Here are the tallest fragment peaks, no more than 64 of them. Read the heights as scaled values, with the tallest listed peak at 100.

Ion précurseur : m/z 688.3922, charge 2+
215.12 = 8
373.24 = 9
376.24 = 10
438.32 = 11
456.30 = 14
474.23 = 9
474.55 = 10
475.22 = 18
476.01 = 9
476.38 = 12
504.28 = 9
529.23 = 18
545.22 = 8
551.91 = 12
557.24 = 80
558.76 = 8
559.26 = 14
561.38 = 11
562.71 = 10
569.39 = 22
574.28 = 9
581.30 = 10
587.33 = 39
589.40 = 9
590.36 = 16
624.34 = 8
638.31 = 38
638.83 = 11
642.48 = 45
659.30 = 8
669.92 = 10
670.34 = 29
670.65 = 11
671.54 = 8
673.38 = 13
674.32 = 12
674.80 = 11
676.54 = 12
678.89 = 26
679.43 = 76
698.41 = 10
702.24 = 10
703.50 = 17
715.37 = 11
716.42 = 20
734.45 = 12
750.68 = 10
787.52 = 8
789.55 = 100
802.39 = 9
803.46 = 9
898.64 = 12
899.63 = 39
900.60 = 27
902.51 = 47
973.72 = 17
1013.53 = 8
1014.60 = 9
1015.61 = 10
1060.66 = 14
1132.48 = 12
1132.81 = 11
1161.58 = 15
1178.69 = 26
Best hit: TLTSAIFPSLTPK
Certainty: almost certain, 99%
Chemical formula: C64H106N14O19
Theoretical neutral mass: 1374.7759 Da
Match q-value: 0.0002
Marked peaks: 215.12 b2; 456.30 b5-18; 474.23 b5; 545.22 y5; 569.39 b6-18; 587.33 b6; 638.31 y12(2+); 642.48 y6; 679.43 precursor-18(2+); 716.42 b7-18; 734.45 b7; 789.55 y7; 902.51 y8; 973.72 y9; 1013.53 b10-18; 1060.66 y10; 1132.48 b11; 1161.58 y11

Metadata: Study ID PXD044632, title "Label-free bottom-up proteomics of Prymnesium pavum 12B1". Sample from Prymnesium parvum. Experimental condition: strain: 12B1; material: lyophilized cell pellet; extract: tryptic peptides (urea/SDS lysate). Proteins were proteolysed with trypsin. The fragmentation method was CID, and the measurements were made on Orbitrap Fusion. Fragment tolerance: 0.5 m/z.